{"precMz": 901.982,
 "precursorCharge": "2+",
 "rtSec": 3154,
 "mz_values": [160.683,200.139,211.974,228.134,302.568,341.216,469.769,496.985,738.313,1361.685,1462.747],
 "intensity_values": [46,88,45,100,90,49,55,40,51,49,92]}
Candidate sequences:
1) NLLTC[Carbamidomethyl]ASQTAIAAANRK (0.60)
Precursor neutral mass: 1801.949 Da
Fragment matches: 200.14 [a2], 228.13 [b2], 341.22 [b3], 1361.69 [y13], 1462.75 [y14]

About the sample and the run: The sample was prepared from Aspergillus brasiliensis CBS 101740. The sample: strain: CBS 101740; material: conidia; treatment: untreated control; dose: 0 J/cm2. enzyme=trypsin. The spectra were recorded on Q Exactive HF.